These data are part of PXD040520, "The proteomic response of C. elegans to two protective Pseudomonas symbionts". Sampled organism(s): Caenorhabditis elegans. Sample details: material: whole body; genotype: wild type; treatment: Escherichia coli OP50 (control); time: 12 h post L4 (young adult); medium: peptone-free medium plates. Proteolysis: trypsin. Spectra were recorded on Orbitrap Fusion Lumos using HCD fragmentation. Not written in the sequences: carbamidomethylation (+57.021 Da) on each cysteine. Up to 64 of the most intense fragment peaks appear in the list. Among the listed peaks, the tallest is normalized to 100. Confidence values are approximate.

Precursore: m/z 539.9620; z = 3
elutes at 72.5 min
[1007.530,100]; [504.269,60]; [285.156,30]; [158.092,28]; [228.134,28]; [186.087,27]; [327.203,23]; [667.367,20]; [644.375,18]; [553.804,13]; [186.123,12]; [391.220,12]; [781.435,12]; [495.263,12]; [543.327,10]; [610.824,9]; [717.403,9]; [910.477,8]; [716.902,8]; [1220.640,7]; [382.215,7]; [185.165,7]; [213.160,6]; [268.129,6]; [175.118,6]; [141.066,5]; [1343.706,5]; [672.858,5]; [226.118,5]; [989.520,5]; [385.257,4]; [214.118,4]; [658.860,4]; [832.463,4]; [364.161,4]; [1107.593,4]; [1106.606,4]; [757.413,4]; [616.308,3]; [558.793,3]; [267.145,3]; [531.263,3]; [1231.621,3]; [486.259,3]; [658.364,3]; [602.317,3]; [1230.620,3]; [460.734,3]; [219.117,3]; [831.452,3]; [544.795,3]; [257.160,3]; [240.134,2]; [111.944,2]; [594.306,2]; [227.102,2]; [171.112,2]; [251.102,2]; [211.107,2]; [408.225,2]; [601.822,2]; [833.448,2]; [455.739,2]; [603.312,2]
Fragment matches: [(175.12, "y1 +R"), (385.26, "y3 +PL"), (543.33, "y5 +GT"), (644.38, "y6 +T"), (781.44, "y7 +H"), (391.22, "y7 2+"), (910.48, "y8 +E"), (455.74, "y8 2+"), (1007.53, "y9 +P"), (504.27, "y9 2+"), (1106.61, "y10 +V"), (553.80, "y10 2+"), (1220.64, "y11 +N"), (610.82, "y11 2+"), (667.37, "y12 2+ +I"), (716.90, "y13 2+ +V"), (186.09, "b2 +NA"), (285.16, "b3 +V"), (382.22, "y7-H2O 2+"), (989.52, "y9-H2O"), (544.80, "y10-H2O 2+"), (601.82, "y11-H2O 2+"), (602.32, "y11-NH3 2+"), (658.36, "y12-H2O 2+"), (658.86, "y12-NH3 2+"), (267.15, "b3-H2O"), (268.13, "b3-NH3"), (158.09, "a2"), (257.16, "a3"), (171.11, "int AV"), (185.17, "int VI-CO"), (186.12, "int NV-CO"), (213.16, "int VI"), (214.12, "int NV"), (227.10, "int PE"), (228.13, "int IN"), (327.20, "int VIN"), (364.16, "int PEH"), (717.40, "y13 2+ iso1")]
Peptide candidates:
* NAVINVPEHTGTPLR (99%)
Mods: none; Elemental formula: C70H116N22O22; Calculated monoisotopic mass: 1616.8635 Da; Precursor error: +0.4 ppm; Source protein: DUF1513 domain-containing protein (CELE_K09E2.3, Q21392); Location: 184-198; Species: Caenorhabditis elegans; Precursor neutral mass: 1616.864 Da; Residues whose order the peaks leave open: N1-A2, G11-T12, P13-L14